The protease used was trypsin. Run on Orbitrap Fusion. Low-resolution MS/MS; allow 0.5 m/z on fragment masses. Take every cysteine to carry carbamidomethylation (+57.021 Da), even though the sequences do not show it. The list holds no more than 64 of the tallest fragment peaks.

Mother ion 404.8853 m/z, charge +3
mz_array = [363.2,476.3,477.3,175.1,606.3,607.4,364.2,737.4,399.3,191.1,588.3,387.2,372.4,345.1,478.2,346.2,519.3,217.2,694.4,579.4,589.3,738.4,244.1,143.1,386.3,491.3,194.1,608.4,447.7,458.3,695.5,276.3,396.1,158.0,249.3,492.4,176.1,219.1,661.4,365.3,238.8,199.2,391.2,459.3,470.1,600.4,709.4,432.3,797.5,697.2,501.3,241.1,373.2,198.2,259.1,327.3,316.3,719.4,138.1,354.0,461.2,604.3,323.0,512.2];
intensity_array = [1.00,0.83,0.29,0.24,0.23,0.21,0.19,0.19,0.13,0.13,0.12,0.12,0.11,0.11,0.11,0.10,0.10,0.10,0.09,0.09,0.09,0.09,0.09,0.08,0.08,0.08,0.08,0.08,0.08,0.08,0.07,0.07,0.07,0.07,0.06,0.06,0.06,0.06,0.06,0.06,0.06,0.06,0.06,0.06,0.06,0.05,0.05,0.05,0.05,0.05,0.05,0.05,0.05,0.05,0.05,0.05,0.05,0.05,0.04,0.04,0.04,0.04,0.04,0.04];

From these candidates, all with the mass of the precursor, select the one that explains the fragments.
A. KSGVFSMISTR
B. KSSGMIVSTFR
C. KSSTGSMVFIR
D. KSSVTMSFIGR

(A)
Matches among the b and y ions: 12 for A, 5 for B, 3 for C and 6 for D.

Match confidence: 99%
Ions assigned:
y3	363.2
y4	476.3
y4 isotope	477.3
y1	175.1
b6	606.3
y3 isotope	364.2
b7	737.4
precursor-H2O+++	399.3
b6-H2O	588.3
b4	372.4
b5	519.3
y6	694.4
b7 isotope	738.4
y4-H2O	458.3
y2	276.3
b2-NH3	199.2
b5-H2O	501.3
b2-H2O	198.2